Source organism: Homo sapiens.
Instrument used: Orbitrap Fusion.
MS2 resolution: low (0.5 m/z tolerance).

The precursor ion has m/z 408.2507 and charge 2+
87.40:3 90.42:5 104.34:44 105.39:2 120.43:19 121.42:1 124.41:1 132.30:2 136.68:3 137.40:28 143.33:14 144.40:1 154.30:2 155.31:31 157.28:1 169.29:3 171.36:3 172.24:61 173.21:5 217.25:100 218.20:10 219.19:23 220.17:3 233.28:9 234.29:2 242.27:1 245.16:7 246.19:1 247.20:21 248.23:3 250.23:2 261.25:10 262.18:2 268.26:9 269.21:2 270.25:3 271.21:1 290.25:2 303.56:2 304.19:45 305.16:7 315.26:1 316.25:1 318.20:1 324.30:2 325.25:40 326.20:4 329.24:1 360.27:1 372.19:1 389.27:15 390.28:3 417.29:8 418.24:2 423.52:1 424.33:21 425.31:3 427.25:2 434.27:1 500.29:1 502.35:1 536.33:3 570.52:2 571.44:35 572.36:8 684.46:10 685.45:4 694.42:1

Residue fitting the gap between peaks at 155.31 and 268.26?
Difference 112.95, in line with leucine or isoleucine (L/I) (residue mass 113.08).

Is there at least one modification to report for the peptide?
Yes. What should be reported: a heavy SILAC label on K7.

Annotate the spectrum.
y1 +K(+8.01) (155.31), y2 +I (268.26), y3 +G (325.25), y4 +V (424.33), y5 +F (571.44), y6 +I (684.46), b2 +MI (245.16), a2 (217.25), y4 13C (425.31), y5 13C (572.36), y6 13C (685.45)

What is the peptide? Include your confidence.
  MIFVGIK(+8.01) (near certain)

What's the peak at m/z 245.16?
The signal at m/z 245.16 is annotated b2: the first 2 residues (MI), charge 1+.

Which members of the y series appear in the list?
y1, y2, y3, y4, y5 and y6.